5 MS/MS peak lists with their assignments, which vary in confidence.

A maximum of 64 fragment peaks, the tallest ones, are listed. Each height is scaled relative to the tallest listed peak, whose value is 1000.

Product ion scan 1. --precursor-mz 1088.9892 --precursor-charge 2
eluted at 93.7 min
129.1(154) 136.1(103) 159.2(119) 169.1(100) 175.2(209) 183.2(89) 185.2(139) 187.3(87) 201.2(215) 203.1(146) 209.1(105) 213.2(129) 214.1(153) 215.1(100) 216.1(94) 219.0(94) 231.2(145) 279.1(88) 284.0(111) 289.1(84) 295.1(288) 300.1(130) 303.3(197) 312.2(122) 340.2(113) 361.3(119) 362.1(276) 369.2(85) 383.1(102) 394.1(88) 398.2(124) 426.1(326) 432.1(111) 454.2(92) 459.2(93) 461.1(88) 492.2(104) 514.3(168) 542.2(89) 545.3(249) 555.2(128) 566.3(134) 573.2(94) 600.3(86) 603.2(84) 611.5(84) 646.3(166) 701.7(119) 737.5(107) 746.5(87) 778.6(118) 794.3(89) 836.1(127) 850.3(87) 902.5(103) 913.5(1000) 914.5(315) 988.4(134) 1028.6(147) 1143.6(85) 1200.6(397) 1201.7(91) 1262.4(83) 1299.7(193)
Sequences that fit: {"M(+15.99)M(+15.99)MFGTFVGDDPAVTLEGAR": 0.35, "M(+15.99)MM(+15.99)FGTFVGDDPAVTLEGAR": 0.35, "MM(+15.99)M(+15.99)FGTFVGDDPAVTLEGAR": 0.25}
Positional isomers that this scan does not fully resolve.
From protein: Valine--tRNA ligase (valS, I7G5N8)
Position in protein: 499-518
Ion assignments, assuming the first:
m/z 175.2: y(1)
m/z 295.1: b(2)
m/z 303.3: y(3)
m/z 398.2: a(3)
m/z 426.1: b(3)
m/z 432.1: y(4)
m/z 545.3: y(5)
m/z 555.2: b(4)-H2O
m/z 573.2: b(4)
m/z 646.3: y(6)
m/z 850.3: a(7)
m/z 913.5: y(9)
m/z 914.5: y(9)+i
m/z 1028.6: y(10)
m/z 1143.6: y(11)
m/z 1200.6: y(12)
m/z 1201.7: y(12)+i
m/z 1299.7: y(13)

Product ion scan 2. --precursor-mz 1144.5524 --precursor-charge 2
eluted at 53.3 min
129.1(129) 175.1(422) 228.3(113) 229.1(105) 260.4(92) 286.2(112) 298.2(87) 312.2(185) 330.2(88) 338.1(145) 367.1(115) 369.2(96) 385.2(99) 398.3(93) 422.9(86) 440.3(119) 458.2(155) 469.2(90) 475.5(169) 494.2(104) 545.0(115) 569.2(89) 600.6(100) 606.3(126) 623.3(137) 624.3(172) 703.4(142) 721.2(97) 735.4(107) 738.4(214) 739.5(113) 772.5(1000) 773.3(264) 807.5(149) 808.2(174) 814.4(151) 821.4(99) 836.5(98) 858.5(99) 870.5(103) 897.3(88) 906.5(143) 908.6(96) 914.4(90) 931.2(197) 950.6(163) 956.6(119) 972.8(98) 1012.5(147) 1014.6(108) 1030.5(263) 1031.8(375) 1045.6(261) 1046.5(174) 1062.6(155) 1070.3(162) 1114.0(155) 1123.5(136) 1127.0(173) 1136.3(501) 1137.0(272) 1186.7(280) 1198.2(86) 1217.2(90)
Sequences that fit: {"VETMLGDTAIAVHPDDERYR": 0.99}
Mass error: -0.0 ppm
Share of listed intensity explained: 26%
From protein: Valine--tRNA ligase (valS, I7G5N8)
Position in protein: 229-248
Ion assignments:
m/z 175.1: y(1)
m/z 229.1: b(2)
m/z 312.2: b(3)-H2O
m/z 330.2: b(3)
m/z 338.1: y(2)
m/z 494.2: y(3)
m/z 623.3: y(4)
m/z 738.4: y(5)
m/z 739.5: y(5)+i
m/z 836.5: y(6)-NH3
m/z 950.6: y(7)
m/z 1030.5: y(18)^2
m/z 1031.8: b(10)
m/z 1186.7: y(9)

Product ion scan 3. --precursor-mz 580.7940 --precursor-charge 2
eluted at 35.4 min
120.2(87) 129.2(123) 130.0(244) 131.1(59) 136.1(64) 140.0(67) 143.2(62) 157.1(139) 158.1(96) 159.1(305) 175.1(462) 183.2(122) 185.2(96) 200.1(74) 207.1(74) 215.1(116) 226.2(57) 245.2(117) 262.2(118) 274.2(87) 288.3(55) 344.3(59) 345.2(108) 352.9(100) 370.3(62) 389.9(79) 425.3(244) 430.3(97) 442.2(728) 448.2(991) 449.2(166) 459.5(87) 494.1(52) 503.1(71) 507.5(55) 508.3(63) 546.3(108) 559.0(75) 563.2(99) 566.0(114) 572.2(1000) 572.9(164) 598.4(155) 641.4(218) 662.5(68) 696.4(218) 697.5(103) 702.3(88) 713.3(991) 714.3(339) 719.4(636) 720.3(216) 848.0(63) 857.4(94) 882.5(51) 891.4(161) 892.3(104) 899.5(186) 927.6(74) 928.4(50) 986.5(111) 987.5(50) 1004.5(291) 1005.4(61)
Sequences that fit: {"RLGDGVDWSR": 0.99}
Mass error: +0.0 ppm
Share of listed intensity explained: 72%
From protein: Valine--tRNA ligase (valS, I7G5N8)
Position in protein: 141-150
Ion assignments:
m/z 129.2: a(1)
m/z 157.1: y(1)-H2O
m/z 159.1: immonium W
m/z 175.1: y(1)
m/z 245.2: y(2)-NH3
m/z 262.2: y(2)
m/z 425.3: b(4)-NH3
m/z 442.2: b(4)
m/z 448.2: y(3)
m/z 449.2: y(3)+i
m/z 546.3: y(4)-NH3
m/z 563.2: y(4)
m/z 572.2: precursor-H2O^2
m/z 598.4: b(6)
m/z 696.4: b(7)-NH3
m/z 697.5: b(7)-NH3+i
m/z 702.3: y(6)-NH3
m/z 713.3: b(7)
m/z 714.3: b(7)+i
m/z 719.4: y(6)
m/z 720.3: y(6)+i
m/z 882.5: b(8)-NH3
m/z 891.4: y(8)
m/z 892.3: y(8)+i
m/z 899.5: b(8)
m/z 986.5: b(9)
m/z 1004.5: y(9)
m/z 1005.4: y(9)+i

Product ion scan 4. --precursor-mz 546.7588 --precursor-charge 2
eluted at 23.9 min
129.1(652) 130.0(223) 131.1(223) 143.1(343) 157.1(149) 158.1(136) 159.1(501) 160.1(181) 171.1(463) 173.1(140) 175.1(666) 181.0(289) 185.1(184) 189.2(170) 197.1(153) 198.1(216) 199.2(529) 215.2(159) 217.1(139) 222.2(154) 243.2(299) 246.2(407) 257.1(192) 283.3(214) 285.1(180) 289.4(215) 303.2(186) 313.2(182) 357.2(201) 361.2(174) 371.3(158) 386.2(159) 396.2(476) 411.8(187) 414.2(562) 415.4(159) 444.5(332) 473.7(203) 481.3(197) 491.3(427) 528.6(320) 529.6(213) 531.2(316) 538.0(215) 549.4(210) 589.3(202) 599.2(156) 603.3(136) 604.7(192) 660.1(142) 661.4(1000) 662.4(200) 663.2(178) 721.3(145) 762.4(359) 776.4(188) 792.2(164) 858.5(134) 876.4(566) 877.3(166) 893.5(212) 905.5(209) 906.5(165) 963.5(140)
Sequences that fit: {"ESGGTIGGQMR": 0.99}
Mass error: +0.1 ppm
Share of listed intensity explained: 34%
From protein: Valine--tRNA ligase (valS, I7G5N8)
Position in protein: 130-140
Ion assignments:
m/z 157.1: y(1)-H2O
m/z 175.1: y(1)
m/z 189.2: a(2)
m/z 217.1: b(2)
m/z 246.2: a(3)
m/z 303.2: a(4)
m/z 313.2: b(4)-H2O
m/z 414.2: b(5)-H2O
m/z 415.4: b(5)-H2O+i
m/z 491.3: y(4)
m/z 538.0: precursor-H2O^2
m/z 661.4: y(6)
m/z 662.4: y(6)+i
m/z 762.4: y(7)
m/z 876.4: y(9)
m/z 877.3: y(9)+i
m/z 963.5: y(10)

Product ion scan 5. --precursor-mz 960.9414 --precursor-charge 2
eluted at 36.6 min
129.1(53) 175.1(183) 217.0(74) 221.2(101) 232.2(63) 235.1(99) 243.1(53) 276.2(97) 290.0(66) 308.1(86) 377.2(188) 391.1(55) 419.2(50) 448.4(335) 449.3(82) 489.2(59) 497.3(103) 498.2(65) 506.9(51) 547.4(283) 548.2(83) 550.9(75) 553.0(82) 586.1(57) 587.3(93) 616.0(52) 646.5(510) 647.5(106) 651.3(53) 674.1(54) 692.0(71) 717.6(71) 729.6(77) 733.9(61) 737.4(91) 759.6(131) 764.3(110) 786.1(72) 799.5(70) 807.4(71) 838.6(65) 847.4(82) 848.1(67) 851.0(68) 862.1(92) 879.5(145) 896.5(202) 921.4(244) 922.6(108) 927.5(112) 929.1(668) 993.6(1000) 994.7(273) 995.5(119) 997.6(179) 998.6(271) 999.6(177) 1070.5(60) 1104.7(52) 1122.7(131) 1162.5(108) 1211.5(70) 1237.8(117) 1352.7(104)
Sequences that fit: {"YGSM(+15.99)NDDEPHIVVATTR": 0.99}
Mass error: -0.0 ppm
Share of listed intensity explained: 56%
From protein: Valine--tRNA ligase (valS, I7G5N8)
Position in protein: 212-228
Ion assignments:
m/z 175.1: y(1)
m/z 221.2: b(2)
m/z 276.2: y(2)
m/z 290.0: b(3)-H2O
m/z 308.1: b(3)
m/z 377.2: y(3)
m/z 448.4: y(4)
m/z 449.3: y(4)+i
m/z 497.3: y(9)^2
m/z 547.4: y(5)
m/z 548.2: y(5)+i
m/z 553.0: y(10)-H2O^2
m/z 646.5: y(6)
m/z 647.5: y(6)+i
m/z 733.9: y(13)^2
m/z 737.4: b(13)^2
m/z 759.6: y(7)
m/z 807.4: y(14)^2
m/z 851.0: y(15)^2
m/z 879.5: y(16)^2 or y(8)-NH3
m/z 896.5: y(8)
m/z 993.6: y(9)
m/z 994.7: y(9)+i
m/z 1104.7: y(10)-H2O
m/z 1122.7: y(10)
m/z 1162.5: b(10)
m/z 1237.8: y(11)
m/z 1352.7: y(12)

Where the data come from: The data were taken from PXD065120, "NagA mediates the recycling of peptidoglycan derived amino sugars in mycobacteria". The sample material stems from Mycolicibacterium smegmatis. Digestion protease: trypsin. The mass spectrometer was Orbitrap Fusion. Fragments were measured at unit resolution, so match them within 0.5 m/z.